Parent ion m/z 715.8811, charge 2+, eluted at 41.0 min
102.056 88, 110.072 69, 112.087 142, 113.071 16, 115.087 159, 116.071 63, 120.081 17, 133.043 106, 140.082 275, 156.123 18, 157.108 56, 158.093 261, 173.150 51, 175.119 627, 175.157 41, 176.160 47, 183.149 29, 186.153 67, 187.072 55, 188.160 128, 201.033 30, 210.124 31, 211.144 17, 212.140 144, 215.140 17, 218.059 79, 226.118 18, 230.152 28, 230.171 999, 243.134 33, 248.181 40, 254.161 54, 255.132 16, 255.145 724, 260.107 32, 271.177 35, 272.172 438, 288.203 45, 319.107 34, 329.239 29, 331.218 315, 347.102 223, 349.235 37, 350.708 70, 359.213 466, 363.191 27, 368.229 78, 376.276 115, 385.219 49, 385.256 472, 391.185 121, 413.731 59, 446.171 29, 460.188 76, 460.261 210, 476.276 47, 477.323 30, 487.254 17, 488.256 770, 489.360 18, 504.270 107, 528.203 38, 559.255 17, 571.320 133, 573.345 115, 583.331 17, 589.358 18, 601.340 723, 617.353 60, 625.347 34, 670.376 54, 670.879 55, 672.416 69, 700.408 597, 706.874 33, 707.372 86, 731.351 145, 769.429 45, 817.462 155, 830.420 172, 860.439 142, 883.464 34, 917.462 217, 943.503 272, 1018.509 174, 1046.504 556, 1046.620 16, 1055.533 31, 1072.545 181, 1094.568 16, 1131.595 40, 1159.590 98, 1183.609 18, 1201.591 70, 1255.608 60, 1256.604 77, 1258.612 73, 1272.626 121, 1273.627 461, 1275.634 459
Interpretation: [+229.1629]-EELVC[+57.0215]GELPR (99%)
Theoretical neutral mass: 1429.7438 Da
Intensity explained: 72%
Backbone bonds with an ion: 9 of 9
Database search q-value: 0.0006
Protein match: Xin actin-binding repeat-containing protein 1 (Xirp1, O70373)
Position in protein: 824-833
Species: Mus musculus
Precursor neutral mass: 1429.748 Da
Residues whose order the peaks leave open: none
Labelled peaks: 175.119 y1; 272.172 y2; 385.256 y3; 571.320 y5; 731.351 y6; 830.420 y7; 943.503 y8; 1072.545 y9; 359.213 b1; 488.256 b2; 601.340 b3; 700.408 b4; 860.439 b5; 917.462 b6; 1046.504 b7; 1159.590 b8; 157.108 y1-H2O; 158.093 y1-NH3; 254.161 y2-H2O; 255.145 y2-NH3; 368.229 y3-NH3; 583.331 b3-H2O; 331.218 a1; 460.261 a2; 573.345 a3; 672.416 a4; 1018.509 a7; 1131.595 a8; 706.874 p-H2O 2+; 707.372 p-NH3 2+; 183.149 internal LP-CO; 187.072 internal GE; 211.144 internal LP; 215.140 internal EL-CO; 218.059 internal C[+57.0215]G; 243.134 internal EL; 260.107 internal VC[+57.0215]; 347.102 internal C[+57.0215]GE; 446.171 internal VC[+57.0215]GE; 460.188 internal C[+57.0215]GEL; 102.056 Imm-E; 112.087 Imm-R-NH3; 133.043 Imm-C(cam); 230.171 tag ion

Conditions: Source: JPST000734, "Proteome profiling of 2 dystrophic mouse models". Source organism: Mus musculus. The sample: strain: C57BL/6 background; material: tibialis anterior muscle; health: mixed: healthy and Duchenne muscular dystrophy models; multiplexed genotypes: wild type, mdx, mdx52 (3 mice each); fraction: IEF fraction 27. The enzyme used for digestion was trypsin. The peptide ions were fragmented by HCD; the mass spectrometer was Q Exactive.